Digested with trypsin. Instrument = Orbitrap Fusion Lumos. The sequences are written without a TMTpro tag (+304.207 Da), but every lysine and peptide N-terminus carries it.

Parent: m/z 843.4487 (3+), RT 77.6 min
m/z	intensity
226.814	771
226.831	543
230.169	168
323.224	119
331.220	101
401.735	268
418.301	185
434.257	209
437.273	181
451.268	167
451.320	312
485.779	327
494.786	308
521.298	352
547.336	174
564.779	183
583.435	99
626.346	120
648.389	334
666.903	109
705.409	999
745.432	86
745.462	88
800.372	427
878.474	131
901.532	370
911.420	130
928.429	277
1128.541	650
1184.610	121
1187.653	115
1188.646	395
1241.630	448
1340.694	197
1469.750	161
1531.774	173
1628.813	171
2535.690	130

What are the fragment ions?
800.372 y6; 928.429 y7; 1128.541 y9; 564.779 y9²⁺; 1241.630 y10; 1340.694 y11; 1469.750 y12; 434.257 b1; 547.336 b2; 648.389 b3; 705.409 b4; 901.532 b6; 1188.646 b9

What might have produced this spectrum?
EITGPVSAEVISLQHEEMVR
Est. probability: 0.99
Also possible: none